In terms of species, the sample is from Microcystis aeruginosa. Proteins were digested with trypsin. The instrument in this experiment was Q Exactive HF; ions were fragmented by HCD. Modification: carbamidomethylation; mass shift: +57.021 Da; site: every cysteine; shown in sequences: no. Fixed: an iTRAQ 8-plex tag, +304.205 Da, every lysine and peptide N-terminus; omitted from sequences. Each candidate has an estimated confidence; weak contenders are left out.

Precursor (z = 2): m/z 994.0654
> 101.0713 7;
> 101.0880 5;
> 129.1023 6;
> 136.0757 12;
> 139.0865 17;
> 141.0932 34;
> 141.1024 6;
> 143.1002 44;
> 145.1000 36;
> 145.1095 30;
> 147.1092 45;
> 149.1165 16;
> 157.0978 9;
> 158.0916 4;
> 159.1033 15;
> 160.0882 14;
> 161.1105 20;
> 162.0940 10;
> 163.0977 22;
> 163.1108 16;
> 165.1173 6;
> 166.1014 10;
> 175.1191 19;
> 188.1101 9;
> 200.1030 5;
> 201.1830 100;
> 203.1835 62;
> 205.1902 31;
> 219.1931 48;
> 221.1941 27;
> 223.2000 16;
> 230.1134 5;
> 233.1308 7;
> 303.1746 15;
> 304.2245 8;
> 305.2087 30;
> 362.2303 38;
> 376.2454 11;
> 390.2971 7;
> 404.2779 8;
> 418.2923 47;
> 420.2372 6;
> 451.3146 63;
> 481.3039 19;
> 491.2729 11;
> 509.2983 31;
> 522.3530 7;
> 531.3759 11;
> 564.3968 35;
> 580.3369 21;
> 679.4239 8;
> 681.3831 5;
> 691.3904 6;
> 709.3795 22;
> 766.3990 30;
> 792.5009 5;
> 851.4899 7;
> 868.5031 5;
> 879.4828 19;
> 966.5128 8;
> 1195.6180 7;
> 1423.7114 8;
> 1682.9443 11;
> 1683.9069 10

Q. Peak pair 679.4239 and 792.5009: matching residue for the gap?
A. Here the gap is 113.0770, a match for leucine or isoleucine (L/I) with its residue mass of 113.0841.

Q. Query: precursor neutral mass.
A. Using (m/z − 1.00728) × 2, the mass is 1986.116 Da.

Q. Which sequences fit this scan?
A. GFAEGISTQLDLK, probability 99%

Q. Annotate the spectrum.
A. 101.07 = immonium Q; 305.21 = cleaved tag; 362.23 = b1+; 451.31 = y1+; 481.30 = a2+; 509.30 = b2+; 564.40 = y2+; 580.34 = b3+; 679.42 = y3+; 681.38 = a4+; 709.38 = b4+; 766.40 = b5+; 792.50 = y4+; 851.49 = a6+; 879.48 = b6+; 966.51 = b7+; 1195.62 = b9+; 1423.71 = b11+

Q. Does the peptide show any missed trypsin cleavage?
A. Zero.